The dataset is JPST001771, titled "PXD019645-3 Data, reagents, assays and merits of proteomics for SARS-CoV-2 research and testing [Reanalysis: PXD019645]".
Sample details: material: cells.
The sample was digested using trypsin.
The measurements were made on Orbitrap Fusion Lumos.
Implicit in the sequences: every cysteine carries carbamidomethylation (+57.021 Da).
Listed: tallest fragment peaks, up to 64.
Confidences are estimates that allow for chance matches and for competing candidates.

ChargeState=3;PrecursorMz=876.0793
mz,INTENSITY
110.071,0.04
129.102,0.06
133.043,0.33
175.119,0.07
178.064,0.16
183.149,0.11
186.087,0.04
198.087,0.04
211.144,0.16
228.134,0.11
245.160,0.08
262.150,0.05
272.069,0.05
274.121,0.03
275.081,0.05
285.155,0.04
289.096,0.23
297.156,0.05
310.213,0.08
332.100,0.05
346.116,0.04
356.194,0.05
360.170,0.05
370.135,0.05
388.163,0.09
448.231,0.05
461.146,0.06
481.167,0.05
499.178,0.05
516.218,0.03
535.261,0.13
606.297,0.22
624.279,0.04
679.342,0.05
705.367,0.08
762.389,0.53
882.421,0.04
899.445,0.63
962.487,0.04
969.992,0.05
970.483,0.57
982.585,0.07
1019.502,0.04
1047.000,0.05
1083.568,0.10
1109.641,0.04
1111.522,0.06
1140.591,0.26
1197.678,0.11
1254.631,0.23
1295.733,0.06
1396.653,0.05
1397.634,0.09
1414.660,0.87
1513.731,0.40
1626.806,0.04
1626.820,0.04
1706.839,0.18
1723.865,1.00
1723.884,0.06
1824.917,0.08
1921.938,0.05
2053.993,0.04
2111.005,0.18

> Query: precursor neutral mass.
The value is 2625.216 Da, the product of (m/z − 1.00728) and 3.

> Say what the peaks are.
immonium H: 110.071
immonium C(cam): 133.043
y1: 175.119
int. PL-28: 183.149
int. QG: 186.087
int. PL: 211.144
b3: 228.134
y2: 262.150
int. IC: 274.121
int. CN: 275.081
int. NGL: 285.155
int. CQ: 289.096
int. PLV: 310.213
int. CNG: 332.100
int. CQG: 346.116
int. NGLA: 356.194
a4: 360.170
b4: 388.163
y3: 448.231
int. CQGD: 461.146
b5: 516.218
y4: 535.261
y5: 606.297
y6: 705.367
y7: 762.389
y8-17: 882.421
y8: 899.445
y9: 970.483
y21-18^2+: 1047.000
y10: 1083.568
y22-17^2+: 1111.522
y11: 1140.591
y12: 1254.631
y13-18: 1396.653
y13-17: 1397.634
y13: 1414.660
y14: 1513.731
y15: 1626.820
y16-17: 1706.839
y16: 1723.865
y17: 1824.917
y19-17: 1921.938
y20: 2053.993
y21: 2111.005

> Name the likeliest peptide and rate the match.
1) GGICQGDGGTPLVCNGLAHGVASWSR (secure, 99%)

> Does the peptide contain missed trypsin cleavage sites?
None were missed.

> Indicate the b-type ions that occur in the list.
b3, b4 and b5.

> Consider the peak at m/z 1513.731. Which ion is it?
Ion: y14. m/z: 1513.731. Corresponds to the last 14 residues (VCNGLAHGVASWSR), charge 1+.